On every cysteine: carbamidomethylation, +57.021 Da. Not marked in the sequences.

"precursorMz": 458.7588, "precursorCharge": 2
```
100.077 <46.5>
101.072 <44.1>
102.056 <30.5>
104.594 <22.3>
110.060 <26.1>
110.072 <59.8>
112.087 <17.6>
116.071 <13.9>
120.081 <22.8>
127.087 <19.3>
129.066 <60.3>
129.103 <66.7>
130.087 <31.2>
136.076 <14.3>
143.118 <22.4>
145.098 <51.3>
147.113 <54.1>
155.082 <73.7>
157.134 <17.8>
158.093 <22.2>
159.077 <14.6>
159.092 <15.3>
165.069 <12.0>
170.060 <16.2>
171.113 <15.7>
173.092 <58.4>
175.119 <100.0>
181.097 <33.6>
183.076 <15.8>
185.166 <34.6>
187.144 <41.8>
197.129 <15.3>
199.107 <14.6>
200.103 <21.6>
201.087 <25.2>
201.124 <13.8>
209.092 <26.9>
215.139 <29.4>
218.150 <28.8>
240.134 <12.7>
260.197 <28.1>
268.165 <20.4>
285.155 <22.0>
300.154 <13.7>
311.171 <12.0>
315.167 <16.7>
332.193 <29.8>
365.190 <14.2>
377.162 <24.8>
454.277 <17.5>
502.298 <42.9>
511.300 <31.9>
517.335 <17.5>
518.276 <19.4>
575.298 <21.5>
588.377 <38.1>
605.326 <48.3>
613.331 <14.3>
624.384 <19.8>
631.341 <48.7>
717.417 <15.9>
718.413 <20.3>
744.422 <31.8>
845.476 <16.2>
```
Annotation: 155.082: b2-H2O | 129.103: y1-H2O | 173.092: b2 | 147.113: y1 | 145.098: a2 | 631.341: y6 | 502.298: y5 | 744.422: y7 | 130.087: y1-NH3 | 102.056: immonium E | 332.193: y3 | 218.150: y2 | 285.155: internal GLN | 268.165: b3-H2O | 315.167: y3-NH3 | 845.476: y8 | 613.331: y6-H2O | 201.124: y2-NH3 | 300.154: internal LEG
Likeliest peptide: ATLEGLNAK, probability 99%
Modifications: none | Monoisotopic mass: 915.5025 Da | Error: +0.5 ppm | Intensity explained: 36% | Bonds covered: 7 of 8 | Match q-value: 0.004 | Protein match: FCD domain protein (L490_4474, A0ABR4RLU5) | Stretches of unproven order: G5-L6

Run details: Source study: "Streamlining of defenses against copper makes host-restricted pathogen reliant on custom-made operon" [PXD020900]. The specimen is from Bordetella bronchiseptica. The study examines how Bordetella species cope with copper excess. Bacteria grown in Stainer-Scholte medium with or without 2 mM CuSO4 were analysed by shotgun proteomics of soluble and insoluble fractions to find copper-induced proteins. Conditions of this sample: material: cells; medium: Stainer-Scholte medium. Enzyme used for proteolysis: trypsin. MS used: Q Exactive.